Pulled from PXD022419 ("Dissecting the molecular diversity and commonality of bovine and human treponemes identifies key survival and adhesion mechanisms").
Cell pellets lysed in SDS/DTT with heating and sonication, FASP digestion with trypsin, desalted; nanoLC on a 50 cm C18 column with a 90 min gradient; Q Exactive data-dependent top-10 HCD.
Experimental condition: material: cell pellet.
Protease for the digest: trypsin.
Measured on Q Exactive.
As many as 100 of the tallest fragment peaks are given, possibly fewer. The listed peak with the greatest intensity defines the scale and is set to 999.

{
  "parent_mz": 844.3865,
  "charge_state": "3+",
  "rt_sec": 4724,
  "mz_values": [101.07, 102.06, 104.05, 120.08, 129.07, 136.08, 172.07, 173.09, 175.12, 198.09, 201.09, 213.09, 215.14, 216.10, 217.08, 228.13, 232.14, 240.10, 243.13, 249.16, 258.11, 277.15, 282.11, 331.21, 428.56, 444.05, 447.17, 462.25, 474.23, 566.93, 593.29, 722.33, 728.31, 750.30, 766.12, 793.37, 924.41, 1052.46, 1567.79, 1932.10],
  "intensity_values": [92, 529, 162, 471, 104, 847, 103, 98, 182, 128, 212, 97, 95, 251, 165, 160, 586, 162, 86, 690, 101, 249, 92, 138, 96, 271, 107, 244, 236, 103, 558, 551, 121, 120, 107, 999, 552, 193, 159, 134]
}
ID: YINTIEVAETSEEQMAEMMVGR
Confidence in the match: probable, 90%
Mass error: -0.5 ppm
Bonds covered: 10 of 21
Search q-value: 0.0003
Source protein: ABC transporter ATP-binding protein (yufO, A0A0B7GZ56)
Location: 222-243
Precursor neutral mass: 2530.138 Da
Fragment matches:
175.12,y1
232.14,y2
331.21,y3
462.25,y4
593.29,y5
722.33,y6
793.37,y7
924.41,y8
1052.46,y9
277.15,b2
474.23,b4-H2O
249.16,a2
173.09,AE-CO internal
198.09,NT-H2O internal
201.09,AE internal
216.10,NT internal
217.08,SE internal
228.13,IN internal
240.10,EQ-H2O internal
243.13,IE internal
258.11,EQ internal
447.17,ETSE internal
101.07,imm. Q
102.06,imm. E
104.05,imm. M
136.08,imm. Y